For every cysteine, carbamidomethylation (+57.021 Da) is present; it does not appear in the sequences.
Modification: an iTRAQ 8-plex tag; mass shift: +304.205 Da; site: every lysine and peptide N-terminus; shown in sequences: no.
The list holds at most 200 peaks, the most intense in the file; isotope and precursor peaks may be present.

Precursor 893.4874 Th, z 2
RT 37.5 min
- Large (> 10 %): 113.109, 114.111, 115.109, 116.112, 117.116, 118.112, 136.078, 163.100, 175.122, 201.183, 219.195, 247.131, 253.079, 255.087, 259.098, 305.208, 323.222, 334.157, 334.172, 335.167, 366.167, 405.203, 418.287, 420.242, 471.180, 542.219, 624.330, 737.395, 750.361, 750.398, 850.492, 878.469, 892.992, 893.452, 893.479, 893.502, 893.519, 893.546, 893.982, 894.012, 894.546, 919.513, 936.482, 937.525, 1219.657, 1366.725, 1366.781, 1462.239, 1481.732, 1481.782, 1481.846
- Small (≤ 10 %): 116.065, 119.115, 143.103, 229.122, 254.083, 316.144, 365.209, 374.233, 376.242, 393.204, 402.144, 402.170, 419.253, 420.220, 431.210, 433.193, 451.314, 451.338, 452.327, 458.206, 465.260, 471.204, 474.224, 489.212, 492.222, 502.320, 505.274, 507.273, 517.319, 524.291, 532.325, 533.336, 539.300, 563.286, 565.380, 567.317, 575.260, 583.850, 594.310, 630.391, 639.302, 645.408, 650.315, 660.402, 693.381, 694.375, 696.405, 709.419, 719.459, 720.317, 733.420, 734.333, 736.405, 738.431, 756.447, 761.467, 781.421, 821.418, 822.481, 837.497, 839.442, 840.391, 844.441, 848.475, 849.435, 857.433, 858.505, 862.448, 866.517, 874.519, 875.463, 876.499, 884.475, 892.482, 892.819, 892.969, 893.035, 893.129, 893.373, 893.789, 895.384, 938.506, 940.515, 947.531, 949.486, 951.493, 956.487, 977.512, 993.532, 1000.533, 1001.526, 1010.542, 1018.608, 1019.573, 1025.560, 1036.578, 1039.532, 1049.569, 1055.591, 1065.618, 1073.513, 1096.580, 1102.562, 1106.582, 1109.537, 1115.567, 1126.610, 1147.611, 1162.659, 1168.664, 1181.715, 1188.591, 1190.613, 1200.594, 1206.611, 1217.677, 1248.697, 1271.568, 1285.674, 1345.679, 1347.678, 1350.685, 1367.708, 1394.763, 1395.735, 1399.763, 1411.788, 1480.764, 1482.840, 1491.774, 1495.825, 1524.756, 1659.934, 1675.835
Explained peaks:
175.122  y1
524.291  y4
849.435  y7
936.482  y8
1049.569  y9
1162.659  y10
1219.657  y11
1366.725  y12
420.242  b1
567.317  b2
624.330  b3
850.492  b5
937.525  b6
1036.578  b7
919.513  b6-H2O
1018.608  b7-H2O
884.475  prec-H2O²⁺
136.078  Imm-Y
113.109  tag reporter
114.111  tag reporter
115.109  tag reporter
116.112  tag reporter
117.116  tag reporter
118.112  tag reporter
119.115  tag reporter
Top hit: DFGLISVPEVSYR (confidence 0.99)
Modified residues: only the fixed ones
Monoisotopic mass: 1784.9616 Da

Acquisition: Source species: Arachis hypogaea. Experimental condition: run type: fraction series; material: shell; extract: high-pH reversed-phase peptide fraction; itraq channels: mixed treatment conditions. The digestion used trypsin. Acquisition instrument: TripleTOF 5600.